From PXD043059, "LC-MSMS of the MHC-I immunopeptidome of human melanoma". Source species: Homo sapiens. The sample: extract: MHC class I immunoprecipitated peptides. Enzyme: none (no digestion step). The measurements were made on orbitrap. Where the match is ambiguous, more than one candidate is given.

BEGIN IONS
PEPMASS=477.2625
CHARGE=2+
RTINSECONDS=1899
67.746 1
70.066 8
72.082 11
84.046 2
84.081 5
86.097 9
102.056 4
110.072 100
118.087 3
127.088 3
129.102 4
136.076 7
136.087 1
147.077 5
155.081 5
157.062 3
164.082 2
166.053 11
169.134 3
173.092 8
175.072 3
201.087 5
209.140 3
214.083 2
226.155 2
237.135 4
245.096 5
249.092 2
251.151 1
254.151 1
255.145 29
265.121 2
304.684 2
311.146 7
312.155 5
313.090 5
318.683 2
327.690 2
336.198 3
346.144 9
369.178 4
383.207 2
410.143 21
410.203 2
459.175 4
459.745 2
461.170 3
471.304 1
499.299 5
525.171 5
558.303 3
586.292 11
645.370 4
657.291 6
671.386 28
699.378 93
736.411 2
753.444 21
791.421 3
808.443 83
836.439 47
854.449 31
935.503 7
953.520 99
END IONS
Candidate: AEGRTALHV
Assignment confidence: 60%
Alternative assignments: AERTGAIHV (35%)
The fragments do not clearly separate these candidates.
Annotated peaks under the best match:
| m/z | ion |
|---|---|
| 110.072 | immonium H |
| 953.520 | precursor |
| 699.378 | b7 |
| 808.443 | a8 |
| 836.439 | b8 |
| 255.145 | y2 |
| 671.386 | a7 |
| 753.444 | y7 |
| 586.292 | b6 |
| 72.082 | immonium V |
| 86.097 | immonium L/I |
| 173.092 | a2 |
| 201.087 | b2 |
| 102.056 | immonium E |
| 237.135 | y2-H2O |
| 118.087 | y1 |
| 558.303 | a6 |
| 84.046 | immonium E-H2O |
| 736.411 | y7-NH3 |
| 251.151 | int(LH) |